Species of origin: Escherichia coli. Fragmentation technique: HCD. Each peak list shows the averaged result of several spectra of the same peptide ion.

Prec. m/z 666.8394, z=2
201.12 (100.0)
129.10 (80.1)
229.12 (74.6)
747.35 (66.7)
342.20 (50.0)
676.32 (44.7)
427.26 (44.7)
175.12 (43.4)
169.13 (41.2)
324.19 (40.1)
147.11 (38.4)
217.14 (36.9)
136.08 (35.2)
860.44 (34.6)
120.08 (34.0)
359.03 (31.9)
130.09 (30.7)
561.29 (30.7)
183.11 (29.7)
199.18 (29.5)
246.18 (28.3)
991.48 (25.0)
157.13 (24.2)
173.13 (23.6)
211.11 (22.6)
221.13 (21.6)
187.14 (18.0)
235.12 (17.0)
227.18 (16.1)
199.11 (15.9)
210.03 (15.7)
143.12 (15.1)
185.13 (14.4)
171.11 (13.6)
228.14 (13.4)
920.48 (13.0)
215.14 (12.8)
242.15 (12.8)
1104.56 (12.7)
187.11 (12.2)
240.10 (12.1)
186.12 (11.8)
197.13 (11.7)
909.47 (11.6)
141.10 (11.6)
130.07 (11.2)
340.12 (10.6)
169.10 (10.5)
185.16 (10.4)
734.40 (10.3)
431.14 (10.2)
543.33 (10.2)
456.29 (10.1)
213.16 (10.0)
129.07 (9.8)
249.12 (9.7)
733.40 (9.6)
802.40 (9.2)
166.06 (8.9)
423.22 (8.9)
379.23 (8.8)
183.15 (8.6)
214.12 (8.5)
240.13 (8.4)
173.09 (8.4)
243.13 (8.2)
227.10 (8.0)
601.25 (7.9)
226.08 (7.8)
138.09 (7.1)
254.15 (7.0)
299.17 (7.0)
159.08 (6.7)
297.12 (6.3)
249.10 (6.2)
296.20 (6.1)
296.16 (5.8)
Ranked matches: {"EVLMIAN(deam)GEEVK": 0.99}
PTMs: deamidation on N7
Formula: C57H97N13O21S
Theoretical neutral mass: 1331.6643 Da
Share of listed intensity explained: 43%
Bond coverage: 8 of 11
Protein match: Large ribosomal subunit protein bL21 (rplU, P0AG48)
Organism: Escherichia coli
Ion assignments:
  201.12 a(2)
  129.10 y(1)-H2O
  229.12 b(2)
  747.35 y(7)
  342.20 b(3)
  676.32 y(6)
  324.19 b(3)-H2O
  147.11 y(1)
  860.44 y(8)
  130.09 y(1)-NH3
  561.29 y(5)
  246.18 y(2)
  991.48 y(9)
  211.11 b(2)-H2O
  1104.56 y(10)
  431.14 int N(deam)GEE